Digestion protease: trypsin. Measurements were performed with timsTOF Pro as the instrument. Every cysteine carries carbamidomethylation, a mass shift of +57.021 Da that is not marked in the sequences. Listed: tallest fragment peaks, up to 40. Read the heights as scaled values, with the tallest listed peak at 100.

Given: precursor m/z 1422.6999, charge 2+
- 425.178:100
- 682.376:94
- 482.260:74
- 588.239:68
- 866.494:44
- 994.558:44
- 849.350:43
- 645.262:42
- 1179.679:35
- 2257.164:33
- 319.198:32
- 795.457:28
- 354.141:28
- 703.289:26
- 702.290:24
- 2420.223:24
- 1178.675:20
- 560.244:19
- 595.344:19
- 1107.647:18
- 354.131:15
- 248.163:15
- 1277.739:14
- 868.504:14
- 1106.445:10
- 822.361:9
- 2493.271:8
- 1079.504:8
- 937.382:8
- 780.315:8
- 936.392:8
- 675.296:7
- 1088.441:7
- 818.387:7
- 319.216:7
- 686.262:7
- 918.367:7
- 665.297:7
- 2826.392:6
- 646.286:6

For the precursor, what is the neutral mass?
Result 2843.385 Da; calc: (m/z − 1.00728) × 2.

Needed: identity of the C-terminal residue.
Lysine [K].

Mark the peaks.
- y2, 248.16
- y3, 319.20
- y4, 482.26
- y5, 595.34
- y6, 682.38
- y7, 795.46
- y8, 866.49
- y9, 994.56
- y10, 1107.65
- y11, 1178.68
- y12, 1277.74
- y22, 2257.16
- y23, 2420.22
- b3, 354.14
- b4, 425.18
- b5, 588.24
- b6, 645.26
- b7, 702.29
- b8, 849.35
- b9, 936.39
- b9-18, 918.37
- b11-18, 1106.45
- a5, 560.24

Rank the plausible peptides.
1) [Gln->pyro-Glu]-QQNAYGGFSSTQDTVVALQALSLYATK (0.99)

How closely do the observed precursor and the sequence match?
Referenced to the computed m/z of 1422.7062, the error is -4.4 ppm.

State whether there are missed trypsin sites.
None were missed.

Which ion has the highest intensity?
mz=425.178; ion=b4; description=the first 4 residues (QQNA), charge 1+